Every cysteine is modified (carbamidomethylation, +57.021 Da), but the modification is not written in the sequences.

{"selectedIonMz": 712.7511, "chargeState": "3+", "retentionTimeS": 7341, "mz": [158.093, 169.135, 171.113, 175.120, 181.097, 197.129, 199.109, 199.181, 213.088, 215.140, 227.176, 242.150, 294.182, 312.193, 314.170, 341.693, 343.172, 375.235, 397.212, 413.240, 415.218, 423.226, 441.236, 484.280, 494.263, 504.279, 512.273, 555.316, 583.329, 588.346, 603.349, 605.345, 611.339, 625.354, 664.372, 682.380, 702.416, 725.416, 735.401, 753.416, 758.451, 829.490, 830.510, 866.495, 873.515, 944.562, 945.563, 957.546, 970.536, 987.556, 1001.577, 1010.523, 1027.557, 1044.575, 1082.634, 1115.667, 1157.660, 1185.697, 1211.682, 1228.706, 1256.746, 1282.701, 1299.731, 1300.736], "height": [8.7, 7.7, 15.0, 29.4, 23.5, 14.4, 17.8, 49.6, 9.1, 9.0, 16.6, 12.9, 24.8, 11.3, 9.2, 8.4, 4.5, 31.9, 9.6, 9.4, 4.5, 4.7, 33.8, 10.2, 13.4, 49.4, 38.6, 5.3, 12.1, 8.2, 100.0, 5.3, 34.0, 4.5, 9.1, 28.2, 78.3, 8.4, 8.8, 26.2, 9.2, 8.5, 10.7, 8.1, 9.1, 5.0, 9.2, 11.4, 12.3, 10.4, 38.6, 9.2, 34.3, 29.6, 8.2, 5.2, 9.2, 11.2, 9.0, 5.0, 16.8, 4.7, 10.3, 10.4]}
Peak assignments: y1+ (175.120), y3+ (375.235), y4+ (504.279), y5+ (603.349), y6+ (702.416), y7+ (830.510), y8+ (944.562), y9+ (1001.577), y11+ (1185.697), y12+ (1256.746), y1-NH3+ (158.093), b15-H2O++ (758.451), int. AVA (242.150), int. LPT-H2O (294.182), int. LPT (312.193), int. LEA (314.170), int. LEAV (413.240), int. TLEA (415.218), int. PTLE (441.236), int. PTLEA (512.273), int. PTLEAV (611.339)
Proposed peptide: [+43.0058]-ILPTLEAVAALGNKVVESLR (prob. 0.70); ILPTLEAVAALGNK[+43.0058]VVESLR (prob. 0.25)
Too few site-determining ions to place the modification firmly.
Protein: Interleukin enhancer-binding factor 2 (ILF2, Q12905)
Measured neutral mass: 2135.231 Da

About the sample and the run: Sampled organism(s): Homo sapiens. Sample conditions: method: shotgun proteomics, Q Exactive. Protein cleavage by trypsin. Fragmentation technique: HCD.